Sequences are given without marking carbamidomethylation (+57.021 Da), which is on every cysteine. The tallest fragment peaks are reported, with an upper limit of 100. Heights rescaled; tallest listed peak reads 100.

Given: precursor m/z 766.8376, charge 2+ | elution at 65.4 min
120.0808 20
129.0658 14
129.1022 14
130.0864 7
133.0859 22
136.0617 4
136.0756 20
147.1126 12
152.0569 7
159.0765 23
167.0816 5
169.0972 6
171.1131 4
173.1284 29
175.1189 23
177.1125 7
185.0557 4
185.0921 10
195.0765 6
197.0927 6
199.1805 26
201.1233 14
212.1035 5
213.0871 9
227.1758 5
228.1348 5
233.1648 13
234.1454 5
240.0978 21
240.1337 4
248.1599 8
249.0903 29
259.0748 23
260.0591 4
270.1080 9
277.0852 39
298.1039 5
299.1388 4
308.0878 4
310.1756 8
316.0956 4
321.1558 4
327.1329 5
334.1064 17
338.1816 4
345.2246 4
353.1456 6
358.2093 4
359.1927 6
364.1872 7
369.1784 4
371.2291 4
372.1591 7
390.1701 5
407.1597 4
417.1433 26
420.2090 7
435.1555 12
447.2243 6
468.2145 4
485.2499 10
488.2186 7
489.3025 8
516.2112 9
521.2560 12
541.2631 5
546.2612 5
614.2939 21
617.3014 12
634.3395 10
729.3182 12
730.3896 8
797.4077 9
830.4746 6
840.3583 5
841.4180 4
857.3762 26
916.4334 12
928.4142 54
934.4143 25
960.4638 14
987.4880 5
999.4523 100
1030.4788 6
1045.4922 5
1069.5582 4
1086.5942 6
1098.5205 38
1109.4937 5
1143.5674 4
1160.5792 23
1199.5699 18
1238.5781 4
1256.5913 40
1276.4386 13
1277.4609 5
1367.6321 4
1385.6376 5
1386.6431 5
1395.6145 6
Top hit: M(ox)EGTVAAQDEFYR
Posterior probability: 0.99
Modified residues: oxidation on M1
Chemical formula: C65H97N17O24S
Bonds covered: 12 of 12
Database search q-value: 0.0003
Taxon: Homo sapiens
Measured neutral mass: 1531.661 Da
Residues the ladder does not order: none
What each peak is: 120.0808 [immonium F] | 136.0756 [immonium Y] | 159.0765 [internal GT] | 171.1131 [internal VA] | 173.1284 [internal TV-CO] | 175.1189 [y1] | 201.1233 [internal TV] | 213.0871 [b2-CH4SO] | 249.0903 [a2] | 259.0748 [b2-H2O] | 270.1080 [b3-CH4SO] | 277.0852 [b2] | 316.0956 [b3-H2O] | 321.1558 [y2-NH3] | 334.1064 [b3] | 338.1816 [y2] | 407.1597 [a4] | 417.1433 [b4-H2O] | 435.1555 [b4] | 485.2499 [y3] | 516.2112 [b5-H2O] | 541.2631 [b6-CH4SO] | 614.2939 [y4] | 729.3182 [y5] | 840.3583 [y6-NH3] | 857.3762 [y6] | 928.4142 [y7] | 999.4523 [y8] | 1098.5205 [y9] | 1199.5699 [y10] | 1238.5781 [y11-H2O] | 1256.5913 [y11] | 1367.6321 [y12-H2O] | 1385.6376 [y12] | 1386.6431 [y12 13C]

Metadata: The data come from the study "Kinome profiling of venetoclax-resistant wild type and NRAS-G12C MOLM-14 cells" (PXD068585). Source species: Homo sapiens. Conditions of this sample: strain: MOLM-14; material: cells; genotype: NRAS G12C; extract: multiplexed kinase inhibitor bead enrichment. Digestion was done with trypsin. These are HCD spectra acquired on Q Exactive HF.